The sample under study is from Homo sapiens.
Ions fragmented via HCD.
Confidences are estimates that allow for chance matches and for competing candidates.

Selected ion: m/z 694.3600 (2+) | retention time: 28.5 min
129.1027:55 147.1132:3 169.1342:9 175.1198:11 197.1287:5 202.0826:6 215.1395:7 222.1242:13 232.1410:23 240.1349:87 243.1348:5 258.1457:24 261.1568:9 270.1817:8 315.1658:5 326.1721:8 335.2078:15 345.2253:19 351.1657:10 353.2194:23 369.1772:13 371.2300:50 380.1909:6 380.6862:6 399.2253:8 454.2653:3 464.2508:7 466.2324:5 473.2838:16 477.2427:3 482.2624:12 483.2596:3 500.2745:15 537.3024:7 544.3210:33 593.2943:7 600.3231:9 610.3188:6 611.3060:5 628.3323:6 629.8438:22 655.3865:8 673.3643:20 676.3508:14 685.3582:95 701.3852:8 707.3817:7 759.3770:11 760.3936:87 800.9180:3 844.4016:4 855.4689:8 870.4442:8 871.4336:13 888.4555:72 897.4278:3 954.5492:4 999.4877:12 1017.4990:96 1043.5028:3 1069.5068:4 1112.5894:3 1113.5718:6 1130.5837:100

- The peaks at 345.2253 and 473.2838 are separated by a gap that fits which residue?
  Measured gap 128.0585 versus residue mass 128.0586: a match to glutamine (Q).

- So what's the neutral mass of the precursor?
  Applying (m/z − 1.00728) × 2 yields 1386.705 Da.

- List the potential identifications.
  EKLEQSEAQLGR
Probability: 0.99

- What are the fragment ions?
  y1 175.1198; internal LE-CO 215.1395; y2 232.1410; b2-H2O 240.1349; internal LE 243.1348; b2 258.1457; y3 345.2253; b3-H2O 353.2194; b3 371.2300; y4 473.2838; b4-H2O 482.2624; b4 500.2745; y5 544.3210; b5-H2O 610.3188; b5-NH3 611.3060; b5 628.3323; y11++ 629.8438; y6 673.3643; precursor-H2O++ 685.3582; y7 760.3936; b7 844.4016; y8-H2O 870.4442; y8-NH3 871.4336; y8 888.4555; b8-H2O 897.4278; y9-H2O 999.4877; y9 1017.4990; b9 1043.5028; y10 1130.5837

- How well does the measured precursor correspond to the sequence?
  The error is -3.5 ppm relative to the theoretical m/z of 694.3624.

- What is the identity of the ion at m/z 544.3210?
  m/z: 544.3210 | Ion: y5 | Description: the last 5 residues (AQLGR), charge 1+

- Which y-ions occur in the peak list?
  y1, y2, y3, y4, y5, y6, y7, y8, y9, y10 and y11.